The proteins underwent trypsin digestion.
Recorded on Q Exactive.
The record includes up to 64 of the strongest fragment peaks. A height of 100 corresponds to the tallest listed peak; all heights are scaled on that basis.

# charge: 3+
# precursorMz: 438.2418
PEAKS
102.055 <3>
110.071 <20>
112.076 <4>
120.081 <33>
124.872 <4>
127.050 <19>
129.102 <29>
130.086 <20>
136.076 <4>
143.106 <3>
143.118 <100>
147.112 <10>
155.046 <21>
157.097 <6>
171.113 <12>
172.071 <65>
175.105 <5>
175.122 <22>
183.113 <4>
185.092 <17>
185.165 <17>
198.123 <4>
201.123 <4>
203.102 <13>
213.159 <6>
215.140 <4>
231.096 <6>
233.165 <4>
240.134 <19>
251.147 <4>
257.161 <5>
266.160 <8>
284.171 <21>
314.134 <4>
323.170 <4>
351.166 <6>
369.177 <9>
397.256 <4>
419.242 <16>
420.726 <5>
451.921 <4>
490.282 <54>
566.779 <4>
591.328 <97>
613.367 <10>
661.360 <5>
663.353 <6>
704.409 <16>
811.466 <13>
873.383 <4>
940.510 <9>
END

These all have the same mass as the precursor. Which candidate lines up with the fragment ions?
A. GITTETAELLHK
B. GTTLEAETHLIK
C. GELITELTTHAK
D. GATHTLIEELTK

GITTETAELLHK, option A. Matched b and y ions: 6 for A, 3 for B, 1 for C and 2 for D.

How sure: 99%
Peak annotations: 147.11 y1; 284.17 y2; 397.26 y3; 811.47 y7; 940.51 y8; 171.11 b2; 129.10 y1-H2O; 130.09 y1-NH3; 266.16 y2-H2O; 143.12 a2; 102.06 immonium E; 110.07 immonium H